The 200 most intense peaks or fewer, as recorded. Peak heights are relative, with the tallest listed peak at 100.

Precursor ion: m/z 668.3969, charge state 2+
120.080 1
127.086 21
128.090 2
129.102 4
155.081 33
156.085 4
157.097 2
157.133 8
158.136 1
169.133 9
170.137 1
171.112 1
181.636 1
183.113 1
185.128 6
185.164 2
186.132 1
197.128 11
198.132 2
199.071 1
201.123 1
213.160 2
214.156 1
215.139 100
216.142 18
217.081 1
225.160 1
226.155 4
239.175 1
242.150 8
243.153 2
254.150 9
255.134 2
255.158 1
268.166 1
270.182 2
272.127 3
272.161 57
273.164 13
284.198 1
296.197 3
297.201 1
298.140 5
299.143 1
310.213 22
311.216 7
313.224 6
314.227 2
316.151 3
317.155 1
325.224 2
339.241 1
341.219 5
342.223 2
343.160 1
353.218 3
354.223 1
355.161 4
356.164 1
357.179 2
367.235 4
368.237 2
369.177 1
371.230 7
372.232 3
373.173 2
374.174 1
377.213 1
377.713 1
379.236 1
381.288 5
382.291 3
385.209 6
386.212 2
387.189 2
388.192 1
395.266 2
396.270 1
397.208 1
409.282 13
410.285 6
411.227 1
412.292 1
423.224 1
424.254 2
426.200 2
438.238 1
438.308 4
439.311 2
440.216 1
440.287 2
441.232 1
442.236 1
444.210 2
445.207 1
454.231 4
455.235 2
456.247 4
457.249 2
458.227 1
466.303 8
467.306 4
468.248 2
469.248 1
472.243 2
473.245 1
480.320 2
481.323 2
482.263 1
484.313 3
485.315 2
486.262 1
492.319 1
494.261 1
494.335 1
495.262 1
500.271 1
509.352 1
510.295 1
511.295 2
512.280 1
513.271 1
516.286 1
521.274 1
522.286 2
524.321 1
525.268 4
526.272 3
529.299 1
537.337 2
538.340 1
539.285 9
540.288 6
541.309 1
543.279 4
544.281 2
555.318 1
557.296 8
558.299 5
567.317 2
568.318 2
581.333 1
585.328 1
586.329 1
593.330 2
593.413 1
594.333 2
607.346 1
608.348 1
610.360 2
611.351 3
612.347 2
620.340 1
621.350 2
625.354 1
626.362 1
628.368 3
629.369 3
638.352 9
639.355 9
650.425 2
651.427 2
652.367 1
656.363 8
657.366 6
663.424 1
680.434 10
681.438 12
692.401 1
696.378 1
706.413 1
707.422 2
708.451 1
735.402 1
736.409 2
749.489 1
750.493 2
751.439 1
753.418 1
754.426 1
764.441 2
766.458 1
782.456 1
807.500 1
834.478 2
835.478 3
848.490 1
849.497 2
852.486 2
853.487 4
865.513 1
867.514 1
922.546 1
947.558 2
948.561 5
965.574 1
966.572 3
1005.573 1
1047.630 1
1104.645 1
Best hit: ALGVDTVPVLVGPV
Probability correct: 0.99
Other contenders: none close
Formula: C62H106N14O18
Monoisotopic mass: 1334.7810 Da
Error: -1.3 ppm
Bond coverage: 11 of 13
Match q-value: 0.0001
Observed mass: 1334.779 Da
Specificity: one end was not made by the enzyme
Assignments: 127.086 = internal GP-28 | 128.090 = internal GP-28+i | 129.102 = internal GV-28 | 155.081 = internal GP | 156.085 = internal GP+i | 157.097 = internal GV | 157.133 = a2 | 158.136 = a2+i | 171.112 = internal LG | 183.113 = internal TV-18 | 185.128 = b2 | 185.164 = internal VL-28 | 186.132 = b2+i | 197.128 = y2-18 | 198.132 = y2-18+i | 199.071 = internal DT-18 | 201.123 = internal TV | 213.160 = internal VL | 214.156 = a3 | 215.139 = y2 | 216.142 = y2+i | 217.081 = internal DT | 242.150 = b3 | 243.153 = b3+i | 254.150 = y3-18 | 270.182 = internal LGV | 272.161 = y3 | 273.164 = y3+i | 296.197 = internal VPV | 297.201 = internal VPV+i | 298.140 = internal VDT-18 | 299.143 = internal VDT-18+i | 310.213 = internal PVL | 311.216 = internal PVL+i | 313.224 = a4 | 314.227 = a4+i | 316.151 = internal VDT | 317.155 = internal VDT+i | 341.219 = b4 | 342.223 = b4+i | 353.218 = y4-18 | 354.223 = y4-18+i | 367.235 = internal LVGP | 368.237 = internal LVGP+i | 371.230 = y4 | 372.232 = y4+i | 373.173 = internal GVDT | 374.174 = internal GVDT+i | 385.209 = internal LGVD | 386.212 = internal LGVD+i | 409.282 = internal VPVL | 410.285 = internal VPVL+i | 438.238 = b5-18 | 456.247 = b5 | 457.249 = b5+i | 466.303 = internal PVLVG | 467.306 = internal PVLVG+i | 484.313 = y5 | 485.315 = y5+i | 529.299 = a6 | 539.285 = b6-18 | 540.288 = b6-18+i | 557.296 = b6 | 558.299 = b6+i | 628.368 = a7 | 638.352 = b7-18 | 656.363 = b7 | 657.366 = b7+i | 680.434 = y7 | 735.402 = b8-18 | 753.418 = b8 | 834.478 = b9-18 | 852.486 = b9 | 947.558 = b10-18 | 965.574 = b10

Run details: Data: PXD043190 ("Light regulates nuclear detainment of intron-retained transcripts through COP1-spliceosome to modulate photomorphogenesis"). organism=Arabidopsis thaliana. Sample conditions: genotype: DCS1 overexpression (YFP tag); treatment: immunoprecipitation bait DCS1 (YFP tag). For digestion, trypsin was used. Fragment spectra were generated by HCD and measured on Orbitrap Fusion.